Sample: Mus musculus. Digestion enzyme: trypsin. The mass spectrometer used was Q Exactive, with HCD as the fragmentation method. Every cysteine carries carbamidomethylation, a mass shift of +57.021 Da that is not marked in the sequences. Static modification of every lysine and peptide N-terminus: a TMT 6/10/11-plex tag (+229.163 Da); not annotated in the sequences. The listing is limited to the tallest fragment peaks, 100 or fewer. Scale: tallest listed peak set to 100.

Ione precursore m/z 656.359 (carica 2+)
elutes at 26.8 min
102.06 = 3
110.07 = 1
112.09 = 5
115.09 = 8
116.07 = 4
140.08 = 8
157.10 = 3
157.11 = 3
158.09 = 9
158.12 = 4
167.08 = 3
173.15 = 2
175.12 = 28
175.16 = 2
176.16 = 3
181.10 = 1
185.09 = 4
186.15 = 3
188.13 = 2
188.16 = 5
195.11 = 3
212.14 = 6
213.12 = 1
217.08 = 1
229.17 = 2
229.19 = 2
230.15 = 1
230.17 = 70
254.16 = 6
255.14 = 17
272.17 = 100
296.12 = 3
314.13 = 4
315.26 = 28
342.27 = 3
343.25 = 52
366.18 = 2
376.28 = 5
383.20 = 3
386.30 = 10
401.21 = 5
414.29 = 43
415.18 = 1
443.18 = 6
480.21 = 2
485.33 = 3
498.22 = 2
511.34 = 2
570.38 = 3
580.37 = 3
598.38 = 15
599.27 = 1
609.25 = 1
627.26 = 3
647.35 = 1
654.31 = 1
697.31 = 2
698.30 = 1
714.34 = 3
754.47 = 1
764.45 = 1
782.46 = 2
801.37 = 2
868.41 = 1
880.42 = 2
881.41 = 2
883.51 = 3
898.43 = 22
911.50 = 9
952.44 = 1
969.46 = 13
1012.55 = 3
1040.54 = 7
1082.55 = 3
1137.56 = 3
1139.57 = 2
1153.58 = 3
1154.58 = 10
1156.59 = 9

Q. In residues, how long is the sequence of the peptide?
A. It has 10 residues.

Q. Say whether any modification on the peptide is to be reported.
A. No, nothing to report.

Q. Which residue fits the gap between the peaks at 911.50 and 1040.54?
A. The difference is 129.04, which corresponds to glutamate (E), residue mass 129.04.

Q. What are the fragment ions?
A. 175.12 -> y1+, 272.17 -> y2+, 401.21 -> y3+, 714.34 -> y6+, 801.37 -> y7+, 898.43 -> y8+, 969.46 -> y9+, 343.25 -> b1+, 414.29 -> b2+, 511.34 -> b3+, 598.38 -> b4+, 782.46 -> b6+, 911.50 -> b7+, 1040.54 -> b8+, 157.11 -> y1-H2O+, 158.09 -> y1-NH3+, 254.16 -> y2-H2O+, 255.14 -> y2-NH3+, 383.20 -> y3-H2O+, 697.31 -> y6-NH3+, 880.42 -> y8-H2O+, 881.41 -> y8-NH3+, 952.44 -> y9-NH3+, 580.37 -> b4-H2O+, 764.45 -> b6-H2O+, 315.26 -> a1+, 386.30 -> a2+, 570.38 -> a4+, 754.47 -> a6+, 883.51 -> a7+, 1012.55 -> a8+, 647.35 -> prec-H2O++, 157.10 -> internal PS-CO, 167.08 -> internal PS-H2O, 185.09 -> internal PS, 217.08 -> internal SE, 296.12 -> internal PSE-H2O, 314.13 -> internal PSE, 443.18 -> internal PSEE, 498.22 -> internal PSPSE, 627.26 -> internal PSPSEE, 102.06 -> imm. E, 112.09 -> imm. R-NH3, 230.17 -> cleaved tag

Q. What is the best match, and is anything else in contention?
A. LAPSPSEEPR (99%)

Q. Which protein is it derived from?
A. LIM domain only 7 (Lmo7, A0AAQ4VMW3), residues 819 to 828.